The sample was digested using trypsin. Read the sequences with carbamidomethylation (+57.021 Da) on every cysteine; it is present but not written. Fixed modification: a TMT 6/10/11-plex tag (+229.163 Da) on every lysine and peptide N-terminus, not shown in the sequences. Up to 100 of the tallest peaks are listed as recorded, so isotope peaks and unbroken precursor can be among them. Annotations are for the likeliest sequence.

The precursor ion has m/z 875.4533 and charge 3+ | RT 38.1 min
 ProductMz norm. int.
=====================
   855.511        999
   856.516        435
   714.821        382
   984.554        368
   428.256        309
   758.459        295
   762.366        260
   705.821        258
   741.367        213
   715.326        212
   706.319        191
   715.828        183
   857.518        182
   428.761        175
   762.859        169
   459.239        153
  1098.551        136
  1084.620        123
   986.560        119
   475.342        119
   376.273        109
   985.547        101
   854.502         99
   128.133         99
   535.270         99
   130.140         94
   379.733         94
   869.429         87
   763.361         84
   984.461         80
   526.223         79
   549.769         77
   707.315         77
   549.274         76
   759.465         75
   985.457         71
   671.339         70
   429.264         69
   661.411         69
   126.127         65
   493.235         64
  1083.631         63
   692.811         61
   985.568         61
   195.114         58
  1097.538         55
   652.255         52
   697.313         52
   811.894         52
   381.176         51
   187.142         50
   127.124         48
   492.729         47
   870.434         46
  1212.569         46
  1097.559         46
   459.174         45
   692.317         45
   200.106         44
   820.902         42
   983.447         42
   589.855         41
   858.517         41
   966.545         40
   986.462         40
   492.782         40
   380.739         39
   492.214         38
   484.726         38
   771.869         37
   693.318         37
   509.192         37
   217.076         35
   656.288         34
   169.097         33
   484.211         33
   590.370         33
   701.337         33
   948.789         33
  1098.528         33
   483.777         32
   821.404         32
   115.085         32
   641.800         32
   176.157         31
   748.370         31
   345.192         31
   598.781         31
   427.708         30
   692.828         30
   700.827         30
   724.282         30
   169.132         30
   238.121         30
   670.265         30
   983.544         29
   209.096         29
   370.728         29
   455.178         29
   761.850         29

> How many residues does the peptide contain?
The peptide is 20 residues long.

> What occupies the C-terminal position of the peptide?
Residue: lysine (K).

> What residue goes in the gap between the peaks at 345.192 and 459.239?
For a gap of 114.047, the match is asparagine (N), with residue mass 114.043.

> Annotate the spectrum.
376.273 y1 | 475.342 y2 | 590.370 y3 | 661.411 y4 | 758.459 y5 | 379.733 y5++ | 855.511 y6 | 428.256 y6++ | 984.554 y7 | 492.782 y7++ | 1083.631 y8 | 345.192 b1 | 459.239 b2 | 741.367 b5 | 869.429 b6 | 984.461 b7 | 1097.538 b8 | 1212.569 b9 | 370.728 y5-H2O++ | 966.545 y7-H2O | 483.777 y7-H2O++ | 589.855 y9-H2O++ | 169.097 internal PA | 195.114 internal PP | 381.176 internal PPAD | 459.174 internal DIDD | 526.223 internal PNAQD | 126.127 tag reporter | 127.124 tag reporter | 128.133 tag reporter | 130.140 tag reporter | 428.761 y6++ isotope | 429.264 y6++ 2nd isotope | 759.465 y5 isotope | 856.516 y6 isotope | 857.518 y6 2nd isotope | 858.517 y6 3rd isotope | 870.434 b6 isotope | 985.457 b7 isotope | 986.462 b7 2nd isotope

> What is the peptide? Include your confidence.
DNPNAQDIDDTLVEPPADVK (prob. 0.99)

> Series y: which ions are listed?
y1, y2, y3, y4, y5, y6, y7 and y8.

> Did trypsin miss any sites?
None were missed.